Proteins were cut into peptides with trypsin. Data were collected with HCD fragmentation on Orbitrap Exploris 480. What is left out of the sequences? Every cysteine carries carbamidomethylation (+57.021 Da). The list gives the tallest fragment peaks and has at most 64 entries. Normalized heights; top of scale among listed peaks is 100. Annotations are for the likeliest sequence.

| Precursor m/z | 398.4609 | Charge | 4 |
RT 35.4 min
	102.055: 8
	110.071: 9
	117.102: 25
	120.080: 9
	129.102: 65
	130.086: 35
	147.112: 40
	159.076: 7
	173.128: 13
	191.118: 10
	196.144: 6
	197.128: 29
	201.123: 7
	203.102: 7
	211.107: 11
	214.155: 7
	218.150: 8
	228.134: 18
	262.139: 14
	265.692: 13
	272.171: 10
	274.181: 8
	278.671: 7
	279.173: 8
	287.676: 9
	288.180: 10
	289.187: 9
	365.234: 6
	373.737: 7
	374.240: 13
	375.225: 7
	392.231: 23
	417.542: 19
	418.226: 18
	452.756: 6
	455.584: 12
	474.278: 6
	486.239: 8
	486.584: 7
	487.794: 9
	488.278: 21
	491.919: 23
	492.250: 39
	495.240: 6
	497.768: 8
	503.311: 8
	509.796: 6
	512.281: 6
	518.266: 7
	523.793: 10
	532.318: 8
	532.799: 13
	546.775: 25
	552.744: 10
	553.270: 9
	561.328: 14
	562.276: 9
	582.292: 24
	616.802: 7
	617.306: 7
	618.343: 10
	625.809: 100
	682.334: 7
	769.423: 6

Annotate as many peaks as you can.
147.112: y1+
262.139: y2+
375.225: y3+
512.281: y4+
769.423: y6+
518.266: y8++
546.775: y9++
582.292: y10++
625.809: y11++
417.542: y11+++
228.134: b2+
129.102: y1-H2O+
130.086: y1-NH3+
616.802: y11-H2O++
211.107: b2-NH3+
102.055: imm(E)
110.071: imm(H)
617.306: y11-H2O++ isotope

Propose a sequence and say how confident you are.
VQISAGHEKEHLDK [near certain]
Looks chimeric with: AFRKASLEAAK, 3+, precursor 397.90. Ions: y2+ 218.150, y3+ 289.187, y4+ 418.226, b4+ 503.311, y6+ 618.343